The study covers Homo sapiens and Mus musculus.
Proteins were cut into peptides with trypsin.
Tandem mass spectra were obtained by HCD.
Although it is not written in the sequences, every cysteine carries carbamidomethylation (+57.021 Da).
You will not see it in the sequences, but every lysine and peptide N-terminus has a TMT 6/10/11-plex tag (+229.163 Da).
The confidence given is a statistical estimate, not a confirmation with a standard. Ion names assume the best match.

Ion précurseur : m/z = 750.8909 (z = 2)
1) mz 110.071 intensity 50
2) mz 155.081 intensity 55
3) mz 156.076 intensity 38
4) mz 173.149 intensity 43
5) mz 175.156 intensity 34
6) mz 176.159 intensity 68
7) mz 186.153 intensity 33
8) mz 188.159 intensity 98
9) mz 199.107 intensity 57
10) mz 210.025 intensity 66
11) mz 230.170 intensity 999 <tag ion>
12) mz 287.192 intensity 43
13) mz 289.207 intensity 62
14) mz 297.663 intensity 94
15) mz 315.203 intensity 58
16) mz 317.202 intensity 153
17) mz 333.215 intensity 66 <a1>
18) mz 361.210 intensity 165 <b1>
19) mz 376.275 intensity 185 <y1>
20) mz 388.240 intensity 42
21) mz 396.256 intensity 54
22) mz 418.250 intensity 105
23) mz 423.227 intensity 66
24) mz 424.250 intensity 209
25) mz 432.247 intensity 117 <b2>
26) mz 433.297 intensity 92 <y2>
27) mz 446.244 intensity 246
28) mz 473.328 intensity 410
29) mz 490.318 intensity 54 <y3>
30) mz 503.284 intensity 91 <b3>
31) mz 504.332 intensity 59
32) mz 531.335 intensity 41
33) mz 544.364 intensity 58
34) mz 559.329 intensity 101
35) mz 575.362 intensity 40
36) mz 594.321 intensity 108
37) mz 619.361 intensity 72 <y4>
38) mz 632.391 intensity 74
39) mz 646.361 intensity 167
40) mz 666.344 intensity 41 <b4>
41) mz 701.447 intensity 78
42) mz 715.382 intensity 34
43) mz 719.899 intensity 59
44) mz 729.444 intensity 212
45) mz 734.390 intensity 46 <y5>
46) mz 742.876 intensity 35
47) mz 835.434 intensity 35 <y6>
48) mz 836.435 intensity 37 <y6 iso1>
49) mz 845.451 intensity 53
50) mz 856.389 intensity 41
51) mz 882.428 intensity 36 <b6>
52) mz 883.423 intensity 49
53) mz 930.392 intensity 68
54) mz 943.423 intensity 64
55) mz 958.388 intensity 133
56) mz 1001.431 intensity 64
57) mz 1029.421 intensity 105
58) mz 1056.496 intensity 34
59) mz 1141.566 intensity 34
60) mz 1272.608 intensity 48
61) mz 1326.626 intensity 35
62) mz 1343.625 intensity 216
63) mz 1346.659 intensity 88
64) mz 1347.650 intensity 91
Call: MAAYTDEGGK
Match confidence: 0.99
Mods: only the fixed ones; Elemental formula: C59[13C]8H107N13[15N]2O21S; Calculated monoisotopic mass: 1499.7696 Da; Matched intensity: 32%; Backbone bonds with an ion: 9 of 9; Precursor neutral mass: 1499.767 Da; Stretches of unproven order: none